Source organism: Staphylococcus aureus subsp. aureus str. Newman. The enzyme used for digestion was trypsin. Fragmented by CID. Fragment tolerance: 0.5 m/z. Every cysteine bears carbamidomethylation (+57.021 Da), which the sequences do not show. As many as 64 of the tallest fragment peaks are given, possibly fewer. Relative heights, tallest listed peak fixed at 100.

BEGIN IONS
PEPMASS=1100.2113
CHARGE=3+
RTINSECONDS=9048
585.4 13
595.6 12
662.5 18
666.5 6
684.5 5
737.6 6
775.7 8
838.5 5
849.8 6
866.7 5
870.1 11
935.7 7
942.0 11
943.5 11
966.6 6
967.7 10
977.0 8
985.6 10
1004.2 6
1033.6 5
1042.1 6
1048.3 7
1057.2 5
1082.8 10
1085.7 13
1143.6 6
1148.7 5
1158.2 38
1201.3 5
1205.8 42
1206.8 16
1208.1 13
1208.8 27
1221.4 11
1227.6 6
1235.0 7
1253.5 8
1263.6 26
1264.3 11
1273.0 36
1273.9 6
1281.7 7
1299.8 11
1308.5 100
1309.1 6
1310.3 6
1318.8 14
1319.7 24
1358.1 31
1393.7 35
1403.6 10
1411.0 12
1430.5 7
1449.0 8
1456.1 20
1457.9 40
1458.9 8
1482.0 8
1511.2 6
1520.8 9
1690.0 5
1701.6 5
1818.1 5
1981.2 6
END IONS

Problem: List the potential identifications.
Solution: ASLIEAVAETSDELMEKYLGDEEISVSELK
Confidence: secure, 99%
Lower-ranked matches: none found

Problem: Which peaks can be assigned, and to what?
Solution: y(23)++ 1308.5, y(11)+ 1205.8, y(26)++ 1457.9, y(22)++ 1273.0, y(24)++ 1358.1, b(27)++ 1456.1, y(6)+ 662.5, y(11)+ isotope 1206.8, y(12)+ 1318.8, b(6)+ 585.4, y(21)++ 1208.1, y(15)++ 870.1, b(26)-H2O++ 1403.6, b(10)+ 985.6, b(10)-H2O+ 967.7, y(7)+ 775.7, y(13)+ 1482.0, y(26)-H2O++ 1449.0, y(16)++ 935.7, b(8)-H2O+ 737.6, b(24)-H2O++ 1310.3, b(7)-H2O+ 666.5, b(18)+ 1981.2, b(7)+ 684.5, b(16)+ 1690.0, y(10)+ 1148.7, y(9)+ 1033.6, b(17)+ 1818.1